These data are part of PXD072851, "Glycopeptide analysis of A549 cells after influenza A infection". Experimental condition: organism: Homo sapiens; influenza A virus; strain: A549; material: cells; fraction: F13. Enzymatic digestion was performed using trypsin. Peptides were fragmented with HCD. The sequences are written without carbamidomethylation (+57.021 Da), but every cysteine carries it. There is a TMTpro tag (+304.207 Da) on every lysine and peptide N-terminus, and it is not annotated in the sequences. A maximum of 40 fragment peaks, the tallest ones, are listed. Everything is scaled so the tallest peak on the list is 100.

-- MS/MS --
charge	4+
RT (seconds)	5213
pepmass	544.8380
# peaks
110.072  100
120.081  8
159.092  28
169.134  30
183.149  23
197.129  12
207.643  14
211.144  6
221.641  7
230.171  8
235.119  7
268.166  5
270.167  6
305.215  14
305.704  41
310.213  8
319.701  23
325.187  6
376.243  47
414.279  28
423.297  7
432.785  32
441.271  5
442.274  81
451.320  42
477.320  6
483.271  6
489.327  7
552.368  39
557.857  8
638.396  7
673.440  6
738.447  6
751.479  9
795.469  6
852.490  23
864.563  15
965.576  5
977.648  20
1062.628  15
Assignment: HPVLLLHPLGGWTK
Probability: 99%
Lower-ranked matches: none found
Theoretical neutral mass: 2175.3178 Da; Precursor mass error: +2.4 ppm; Explained intensity: 89%; Cleavages seen: 13 of 13; Source protein: Bifunctional 3'-phosphoadenosine 5'-phosphosulfate synthase 2 (PAPSS2, O95340); Species: Homo sapiens; Order not fixed by the main ion series: none
Peak assignments: 110.07 (immonium H); 442.27 (b1); 376.24 (b4 2+); 451.32 (y1); 552.37 (y2); 432.79 (b5 2+); 169.13 (internal PV-CO); 414.28 (a1); 159.09 (immonium W); 852.49 (y5); 319.70 (b3 2+); 183.15 (internal PL-CO); 977.65 (b6); 1062.63 (y7); 864.56 (b5); 305.22 (tag ion); 197.13 (internal PV); 751.48 (b4); 557.86 (b7 2+); 310.21 (internal PVL); 489.33 (b6 2+); 638.40 (b3); 221.64 (b1 2+); 235.12 (internal HP); 423.30 (internal PVLL); 738.45 (y3); 795.47 (y4); 211.14 (internal PL); 673.44 (internal PVLLLH); 270.17 (b2 2+); 477.32 (internal LLLH); 325.19 (internal PLGG); 965.58 (y6); 268.17 (internal PLG)